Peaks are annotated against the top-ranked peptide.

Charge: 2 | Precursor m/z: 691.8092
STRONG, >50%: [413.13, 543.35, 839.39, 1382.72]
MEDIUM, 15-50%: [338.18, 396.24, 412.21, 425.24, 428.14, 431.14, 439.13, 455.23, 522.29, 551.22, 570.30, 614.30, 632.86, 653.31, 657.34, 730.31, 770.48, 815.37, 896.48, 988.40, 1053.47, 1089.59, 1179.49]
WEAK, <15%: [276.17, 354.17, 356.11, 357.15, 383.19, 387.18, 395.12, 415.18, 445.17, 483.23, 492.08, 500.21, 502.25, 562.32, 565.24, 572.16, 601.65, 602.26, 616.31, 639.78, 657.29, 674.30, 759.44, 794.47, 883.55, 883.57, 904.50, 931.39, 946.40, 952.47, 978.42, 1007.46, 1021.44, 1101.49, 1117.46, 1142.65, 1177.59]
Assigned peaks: 653.31 (y5); 839.39 (y6 +W); 952.47 (y7 +L); 431.14 (b4); 730.31 (b6 +LW); 988.40 (b8 +EE); 356.11 (b3-H2O); 413.13 (b4-H2O); 415.18 (int. EDGL); 445.17 (int. WEE)
Top hit: EEDGLWEETFK
P(correct): 0.90
Modified residues: none; Molecular formula: C62H87N13O23; Calculated monoisotopic mass: 1381.6038 Da; Error: +0.1 ppm; Share of listed intensity explained: 23%

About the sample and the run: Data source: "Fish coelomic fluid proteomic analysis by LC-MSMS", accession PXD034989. Enzymatic digestion was performed using trypsin. The peptides were measured on timsTOF Pro.